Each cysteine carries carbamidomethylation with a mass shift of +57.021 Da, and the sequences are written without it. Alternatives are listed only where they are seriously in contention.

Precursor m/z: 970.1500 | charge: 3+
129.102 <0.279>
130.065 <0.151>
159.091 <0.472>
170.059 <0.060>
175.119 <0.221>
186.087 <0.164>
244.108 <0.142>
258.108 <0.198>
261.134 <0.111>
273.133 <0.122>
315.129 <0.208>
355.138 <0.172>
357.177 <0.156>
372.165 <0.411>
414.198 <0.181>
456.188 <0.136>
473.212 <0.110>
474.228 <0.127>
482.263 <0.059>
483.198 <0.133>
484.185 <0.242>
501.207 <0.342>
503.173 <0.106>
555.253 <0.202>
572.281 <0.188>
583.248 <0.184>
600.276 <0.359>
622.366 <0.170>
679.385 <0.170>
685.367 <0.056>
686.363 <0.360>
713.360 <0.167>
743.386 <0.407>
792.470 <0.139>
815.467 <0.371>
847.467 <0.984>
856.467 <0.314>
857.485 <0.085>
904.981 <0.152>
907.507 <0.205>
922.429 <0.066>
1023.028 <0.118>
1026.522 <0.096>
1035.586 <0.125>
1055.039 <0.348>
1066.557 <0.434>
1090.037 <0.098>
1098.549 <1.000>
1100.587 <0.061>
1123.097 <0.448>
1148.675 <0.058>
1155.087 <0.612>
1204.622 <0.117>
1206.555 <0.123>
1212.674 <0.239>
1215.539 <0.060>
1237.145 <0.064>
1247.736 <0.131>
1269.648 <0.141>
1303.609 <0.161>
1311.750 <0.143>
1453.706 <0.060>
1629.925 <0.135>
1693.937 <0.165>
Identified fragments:
- y1 +R, 175.119
- y6, 686.363
- y7 +G, 743.386
- y8 +L, 856.467
- y11 +LKD, 1212.674
- y12 +V, 1311.750
- y16, 1693.937
- y16(2+), 847.467
- y17(2+) +D, 904.981
- y19(2+) +NE, 1026.522
- y20(2+) +G, 1055.039
- y21(2+) +S, 1098.549
- y22(2+) +I, 1155.087
- y23(2+) +V, 1204.622
- b2 +WG, 244.108
- b3 +Q, 372.165
- b4 +E, 501.207
- b5 +V, 600.276
- b6 +I, 713.360
- y5-17, 572.281
- y6-64, 622.366
- y7-64, 679.385
- y8-64, 792.470
- y10-64, 1035.586
- y11-64, 1148.675
- y12-64, 1247.736
- y16-64, 1629.925
- y16-64(2+), 815.467
- y20-64(2+), 1023.028
- y21-64(2+), 1066.557
- y21-17(2+), 1090.037
- y22-64(2+), 1123.097
- b3-17, 355.138
- b4-18, 483.198
- b4-17, 484.185
- b5-17, 583.248
- a4, 473.212
- a6, 685.367
- internal GQ, 186.087
- internal QE, 258.108
- internal GQE, 315.129
- internal QEV, 357.177
- internal GQEV, 414.198
- internal PEGVV, 482.263
- W immonium, 159.091
Peptide: WGQEVISGNEDPEGVVLKDLGPPM(+15.99)VAR
Est. probability: 0.90
Chemical formula: C127H202N34O42S; Matched intensity: 83%; Bond coverage: 15 of 26; From protein: Epithelial discoidin domain-containing receptor 1 (DDR1, Q08345); Residues: 136-162; Taxon: Homo sapiens; Observed mass: 2907.428 Da

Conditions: Taxonomy: Homo sapiens. Experimental condition: material: urine; clinical group: healthy; extract: protein fraction (ultrafiltration retentate, digested); fraction: fraction 6; method: LC-MS/MS, Q Exactive. Fragmented using HCD.